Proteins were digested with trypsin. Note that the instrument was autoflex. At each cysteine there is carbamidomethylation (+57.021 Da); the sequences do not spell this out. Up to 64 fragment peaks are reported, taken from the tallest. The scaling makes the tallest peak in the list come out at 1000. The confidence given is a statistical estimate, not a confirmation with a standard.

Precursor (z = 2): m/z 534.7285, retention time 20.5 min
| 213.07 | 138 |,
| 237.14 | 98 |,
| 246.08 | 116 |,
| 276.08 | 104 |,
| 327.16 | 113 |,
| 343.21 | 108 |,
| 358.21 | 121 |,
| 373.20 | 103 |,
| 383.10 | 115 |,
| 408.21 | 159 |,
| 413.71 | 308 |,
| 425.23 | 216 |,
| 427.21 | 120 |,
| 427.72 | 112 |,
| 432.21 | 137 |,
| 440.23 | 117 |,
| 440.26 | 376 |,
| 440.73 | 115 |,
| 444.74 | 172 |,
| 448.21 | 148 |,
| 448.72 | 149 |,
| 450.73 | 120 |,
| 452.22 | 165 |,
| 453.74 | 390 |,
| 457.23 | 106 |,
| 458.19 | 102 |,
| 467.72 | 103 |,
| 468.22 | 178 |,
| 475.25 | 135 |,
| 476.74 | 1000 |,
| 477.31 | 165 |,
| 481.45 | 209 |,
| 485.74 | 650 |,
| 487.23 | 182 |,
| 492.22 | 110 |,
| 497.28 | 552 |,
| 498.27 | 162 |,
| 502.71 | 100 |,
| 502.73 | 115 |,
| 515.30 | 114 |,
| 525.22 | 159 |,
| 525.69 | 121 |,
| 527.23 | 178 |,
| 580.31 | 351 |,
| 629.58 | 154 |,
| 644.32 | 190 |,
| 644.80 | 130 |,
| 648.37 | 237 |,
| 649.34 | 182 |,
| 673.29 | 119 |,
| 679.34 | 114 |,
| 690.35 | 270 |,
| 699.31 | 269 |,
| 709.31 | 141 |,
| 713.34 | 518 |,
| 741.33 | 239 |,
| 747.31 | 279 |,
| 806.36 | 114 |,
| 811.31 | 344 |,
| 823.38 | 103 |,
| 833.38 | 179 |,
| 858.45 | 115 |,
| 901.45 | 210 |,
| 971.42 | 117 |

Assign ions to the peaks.
343.21 y3 +APR, 440.26 y4 +P, 497.28 y5 +G, 644.32 y6 +M(+15.99), 811.31 y7 +S(+79.97), 580.31 y6-CH4SO, 713.34 y7-H3PO4, 747.31 y7-CH4SO, 413.71 y8-H3PO4++, 457.23 y9-H3PO4++, 327.16 b4-H3PO4, 699.31 b8-H3PO4, 485.74 precursor-H3PO4++

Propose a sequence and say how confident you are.
GSLS(+79.97)M(+15.99)GPAPR
Chance of being right: 0.99
Close rivals: none

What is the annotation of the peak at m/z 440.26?
m/z 440.26 is y4: the last 4 residues (PAPR), charge 1+.